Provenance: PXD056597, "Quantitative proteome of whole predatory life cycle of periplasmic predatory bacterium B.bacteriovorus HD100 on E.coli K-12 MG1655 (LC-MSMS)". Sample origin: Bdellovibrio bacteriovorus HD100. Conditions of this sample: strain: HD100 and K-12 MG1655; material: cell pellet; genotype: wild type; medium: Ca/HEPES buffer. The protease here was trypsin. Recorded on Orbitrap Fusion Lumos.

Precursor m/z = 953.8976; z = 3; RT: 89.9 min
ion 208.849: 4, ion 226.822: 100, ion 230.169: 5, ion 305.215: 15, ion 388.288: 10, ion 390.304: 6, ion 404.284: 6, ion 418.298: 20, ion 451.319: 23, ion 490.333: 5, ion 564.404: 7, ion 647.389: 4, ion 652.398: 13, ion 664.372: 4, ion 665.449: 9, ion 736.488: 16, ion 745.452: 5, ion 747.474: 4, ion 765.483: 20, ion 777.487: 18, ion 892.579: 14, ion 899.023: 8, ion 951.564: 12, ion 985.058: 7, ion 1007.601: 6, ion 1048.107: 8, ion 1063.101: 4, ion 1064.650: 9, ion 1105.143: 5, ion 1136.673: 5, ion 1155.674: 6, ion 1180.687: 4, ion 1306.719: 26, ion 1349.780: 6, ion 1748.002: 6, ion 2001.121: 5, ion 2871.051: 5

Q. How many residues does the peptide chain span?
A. It has 18 residues.

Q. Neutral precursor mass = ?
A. First m/z − 1.00728, then × 3: 2858.671 Da.

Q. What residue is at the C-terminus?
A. Lysine, K.

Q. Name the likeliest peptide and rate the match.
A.
1) [+304.2071]-IFSIWLGK[+304.2071]PSDDGVATLK[+304.2071] [confident, 99%]

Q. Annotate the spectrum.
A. intact tag (305.215) | a1 (390.304) | b1 (418.298) | y1 (451.319) | internal GK[+304.2071] (490.333) | y2 (564.404) | b3 (652.398) | y3 (665.449) | y4 (736.488) | b4-H2O (747.474) | b4 (765.483) | b8++ (777.487) | y6 (892.579) | b5 (951.564) | y7 (1007.601) | y14++ (1048.107) | b6 (1064.650) | y10 (1306.719)

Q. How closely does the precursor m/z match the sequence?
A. -0.6 ppm, based on a calculated m/z of 953.8982.

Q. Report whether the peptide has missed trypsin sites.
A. None.

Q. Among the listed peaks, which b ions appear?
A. b1, b3, b4, b5, b6 and b8.

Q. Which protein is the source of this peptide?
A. Chalcone isomerase domain-containing protein (Bd1761, Q6MM80), residues 209 to 226.